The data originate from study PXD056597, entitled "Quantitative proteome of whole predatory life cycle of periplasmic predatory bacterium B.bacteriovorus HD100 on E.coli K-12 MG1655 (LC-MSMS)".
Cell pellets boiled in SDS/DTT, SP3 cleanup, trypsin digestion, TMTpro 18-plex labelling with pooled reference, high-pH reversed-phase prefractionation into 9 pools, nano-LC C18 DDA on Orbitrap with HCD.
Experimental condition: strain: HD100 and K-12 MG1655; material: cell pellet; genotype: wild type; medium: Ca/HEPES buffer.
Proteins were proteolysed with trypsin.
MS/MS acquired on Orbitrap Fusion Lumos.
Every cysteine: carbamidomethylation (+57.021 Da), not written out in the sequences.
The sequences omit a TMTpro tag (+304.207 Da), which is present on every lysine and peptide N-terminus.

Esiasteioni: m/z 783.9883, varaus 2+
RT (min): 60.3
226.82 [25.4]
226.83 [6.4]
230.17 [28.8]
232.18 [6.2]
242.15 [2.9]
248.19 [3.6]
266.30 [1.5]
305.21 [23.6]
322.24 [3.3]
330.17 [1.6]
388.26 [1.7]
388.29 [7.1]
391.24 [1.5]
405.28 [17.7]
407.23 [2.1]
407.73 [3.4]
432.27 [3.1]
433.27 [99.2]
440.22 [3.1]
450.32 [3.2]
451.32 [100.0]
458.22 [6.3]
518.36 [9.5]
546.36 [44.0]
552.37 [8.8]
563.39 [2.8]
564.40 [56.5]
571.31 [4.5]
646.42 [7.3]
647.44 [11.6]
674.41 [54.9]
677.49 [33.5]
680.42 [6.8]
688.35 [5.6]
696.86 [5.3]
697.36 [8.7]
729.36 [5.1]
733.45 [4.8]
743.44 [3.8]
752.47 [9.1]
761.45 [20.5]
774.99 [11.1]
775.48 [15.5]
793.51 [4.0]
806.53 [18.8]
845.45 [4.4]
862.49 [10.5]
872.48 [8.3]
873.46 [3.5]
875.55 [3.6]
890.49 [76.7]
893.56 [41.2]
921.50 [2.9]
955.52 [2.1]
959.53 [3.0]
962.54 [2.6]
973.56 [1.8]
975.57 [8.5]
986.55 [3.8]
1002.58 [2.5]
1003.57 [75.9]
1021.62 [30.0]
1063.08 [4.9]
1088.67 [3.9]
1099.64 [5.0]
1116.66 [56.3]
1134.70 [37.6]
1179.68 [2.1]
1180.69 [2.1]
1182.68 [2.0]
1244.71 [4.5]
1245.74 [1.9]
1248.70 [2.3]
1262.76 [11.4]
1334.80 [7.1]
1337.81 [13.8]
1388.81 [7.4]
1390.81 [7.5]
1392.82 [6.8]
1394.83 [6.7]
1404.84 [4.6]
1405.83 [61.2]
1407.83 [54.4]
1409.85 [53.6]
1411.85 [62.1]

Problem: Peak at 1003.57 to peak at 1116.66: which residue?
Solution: Spacing 113.09 -> leucine or isoleucine (L/I), residue mass 113.08.

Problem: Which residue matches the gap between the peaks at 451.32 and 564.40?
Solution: They sit 113.08 apart, and that matches leucine or isoleucine (L/I) (residue mass 113.08).

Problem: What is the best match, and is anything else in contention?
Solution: {"QIQSEIIK": "99%"}

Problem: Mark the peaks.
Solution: int. IQ = 242.15 | whole tag = 305.21 | int. SEI = 330.17 | a1 = 405.28 | b1 = 433.27 | y1 = 451.32 | int. IQSE = 458.22 | a2 = 518.36 | b2 = 546.36 | y2 = 564.40 | a3 = 646.42 | b3 = 674.41 | y3 = 677.49 | a4 = 733.45 | b4-H2O = 743.44 | b4 = 761.45 | p-H2O(2+) = 774.99 | p-NH3(2+) = 775.48 | y4 = 806.53 | a5 = 862.49 | b5-H2O = 872.48 | b5-NH3 = 873.46 | y5-H2O = 875.55 | b5 = 890.49 | y5 = 893.56 | b6-NH3 = 986.55 | b6 = 1003.57 | y6 = 1021.62 | a7 = 1088.67 | b7 = 1116.66 | y7 = 1134.70

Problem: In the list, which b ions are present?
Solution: b1, b2, b3, b4, b5, b6 and b7.

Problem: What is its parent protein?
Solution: HIT family hydrolases (Bd0570, Q6MQA8), residues 120 to 127.